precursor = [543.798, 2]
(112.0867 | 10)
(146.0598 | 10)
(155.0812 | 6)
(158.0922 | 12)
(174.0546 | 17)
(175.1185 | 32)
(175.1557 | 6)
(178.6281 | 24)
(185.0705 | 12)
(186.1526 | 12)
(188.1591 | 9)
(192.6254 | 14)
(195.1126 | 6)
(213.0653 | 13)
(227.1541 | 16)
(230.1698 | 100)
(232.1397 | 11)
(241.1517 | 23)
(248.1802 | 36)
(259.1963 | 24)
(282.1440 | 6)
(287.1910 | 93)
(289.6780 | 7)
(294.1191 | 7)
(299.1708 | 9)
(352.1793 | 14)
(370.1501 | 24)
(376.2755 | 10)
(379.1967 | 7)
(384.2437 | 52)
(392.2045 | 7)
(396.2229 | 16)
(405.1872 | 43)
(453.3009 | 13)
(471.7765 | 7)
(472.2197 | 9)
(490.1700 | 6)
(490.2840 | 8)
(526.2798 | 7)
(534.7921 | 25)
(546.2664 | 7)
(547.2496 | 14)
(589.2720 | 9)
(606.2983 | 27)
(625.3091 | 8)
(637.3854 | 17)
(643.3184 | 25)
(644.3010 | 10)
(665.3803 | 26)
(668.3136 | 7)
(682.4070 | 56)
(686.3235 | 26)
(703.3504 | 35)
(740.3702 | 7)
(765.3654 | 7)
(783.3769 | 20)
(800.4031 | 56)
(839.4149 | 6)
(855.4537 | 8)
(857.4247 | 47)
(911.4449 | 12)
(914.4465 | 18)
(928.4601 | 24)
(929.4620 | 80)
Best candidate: (+229.16)-GPPPSW(+3.99)GR
Estimated confidence: 90%
Modified residues: a TMT 6/10/11-plex tag on the N-terminus and oxidation to kynurenine on W6
Chemical formula: C46[13C]4H76N13[15N]O13
Theoretical neutral mass: 1085.5821 Da
Source protein: Serine/arginine-rich splicing factor 3 (Srsf3, P84104)
Stretches of unproven order: P4-S5
Peak assignments: 112.0867 immonium R-NH3, 158.0922 y1-NH3, 175.1185 y1, 195.1126 internal-PP, 230.1698 tag ion, 232.1397 y2, 259.1963 a1, 282.1440 internal-PPS, 287.1910 b1, 352.1793 y6++, 379.1967 internal-PPPS, 384.2437 b2, 405.1872 y3-NH3, 453.3009 a3, 472.2197 internal-PPSW(+3.99), 534.7921 prec-H2O++, 589.2720 y5-NH3, 606.2983 y5, 637.3854 a5, 665.3803 b5, 686.3235 y6-NH3, 703.3504 y6, 783.3769 y7-NH3, 800.4031 y7, 855.4537 b6

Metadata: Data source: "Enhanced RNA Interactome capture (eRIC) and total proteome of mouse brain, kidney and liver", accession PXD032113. The sample was sourced from Mus musculus. The sample: strain: C57BL/6J; genotype: wild type. The proteins were cleaved with trypsin. Note that the instrument was Orbitrap Fusion Lumos.